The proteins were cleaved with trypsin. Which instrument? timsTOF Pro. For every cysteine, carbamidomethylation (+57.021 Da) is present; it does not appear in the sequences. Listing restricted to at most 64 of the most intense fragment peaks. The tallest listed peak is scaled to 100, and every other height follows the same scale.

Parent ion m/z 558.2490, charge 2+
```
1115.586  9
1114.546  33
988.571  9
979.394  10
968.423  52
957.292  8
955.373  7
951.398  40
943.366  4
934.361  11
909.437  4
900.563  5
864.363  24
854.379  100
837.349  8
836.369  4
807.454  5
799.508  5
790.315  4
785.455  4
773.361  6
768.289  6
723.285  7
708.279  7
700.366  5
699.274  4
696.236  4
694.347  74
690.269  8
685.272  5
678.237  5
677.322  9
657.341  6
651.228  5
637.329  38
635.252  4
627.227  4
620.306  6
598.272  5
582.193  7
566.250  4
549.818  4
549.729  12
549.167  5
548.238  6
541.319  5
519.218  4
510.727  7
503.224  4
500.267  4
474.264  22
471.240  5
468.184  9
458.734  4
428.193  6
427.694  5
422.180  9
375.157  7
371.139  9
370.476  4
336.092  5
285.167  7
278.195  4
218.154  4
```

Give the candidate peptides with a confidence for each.
  FNCGYAQGAK - 99%

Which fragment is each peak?
- y8²⁺, 427.694
- y5, 474.264
- y6-NH3, 620.306
- y6, 637.329
- y7-NH3, 677.322
- y7, 694.347
- b6-NH3, 696.236
- y8-NH3, 837.349
- y8, 854.379
- y9-NH3, 951.398
- y9, 968.423

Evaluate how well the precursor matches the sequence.
With a calculated m/z of 558.2506, the error comes to -2.8 ppm.

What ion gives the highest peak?
The peak at m/z 854.379 comes from y8, that is, the last 8 residues (CGYAQGAK), charge 1+.

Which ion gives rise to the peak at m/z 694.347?
The peak at m/z 694.347 is assigned to y7, which represents the last 7 residues (GYAQGAK), charge 1+.

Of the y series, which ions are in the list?
y5, y6, y7, y8 and y9.